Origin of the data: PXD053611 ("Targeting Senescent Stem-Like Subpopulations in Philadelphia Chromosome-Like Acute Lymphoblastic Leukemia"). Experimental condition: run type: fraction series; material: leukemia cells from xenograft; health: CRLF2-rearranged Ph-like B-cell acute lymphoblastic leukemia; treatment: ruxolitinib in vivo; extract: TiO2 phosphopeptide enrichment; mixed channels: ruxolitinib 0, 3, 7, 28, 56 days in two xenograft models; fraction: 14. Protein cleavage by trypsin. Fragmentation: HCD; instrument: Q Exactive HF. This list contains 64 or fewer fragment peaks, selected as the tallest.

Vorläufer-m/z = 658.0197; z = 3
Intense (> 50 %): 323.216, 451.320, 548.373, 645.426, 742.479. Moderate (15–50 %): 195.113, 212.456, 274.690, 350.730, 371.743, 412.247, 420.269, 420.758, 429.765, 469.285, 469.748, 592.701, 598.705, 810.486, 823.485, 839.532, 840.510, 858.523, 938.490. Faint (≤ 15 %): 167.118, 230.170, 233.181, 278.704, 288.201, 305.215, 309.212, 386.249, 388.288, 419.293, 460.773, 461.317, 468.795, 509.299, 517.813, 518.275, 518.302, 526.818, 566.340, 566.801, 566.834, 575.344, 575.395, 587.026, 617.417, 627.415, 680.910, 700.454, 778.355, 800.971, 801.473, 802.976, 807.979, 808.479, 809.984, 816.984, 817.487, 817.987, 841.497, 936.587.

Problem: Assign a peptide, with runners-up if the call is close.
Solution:
1. [+304.2071]-RRT[+79.9663]AS[+79.9663]PPPPPK[+304.2071]	near certain, 99%

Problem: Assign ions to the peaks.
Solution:
548.373: y2
645.426: y3
742.479: y4
451.320: y1
323.216: y3^2+
469.748: b5-H3PO4^2+
371.743: y4^2+
420.269: y5^2+
938.490: b5-H3PO4
274.690: y2^2+
195.113: internal PP
350.730: b3-H3PO4^2+
839.532: y5
305.215: cleaved tag
167.118: internal PP-CO
518.275: b6-H3PO4^2+
700.454: b3-H3PO4
309.212: b2^2+
461.317: b1
468.795: y6^2+
566.801: b7-H3PO4^2+
936.587: y6
627.415: y3-H2O
386.249: b4-H3PO4^2+
617.417: b2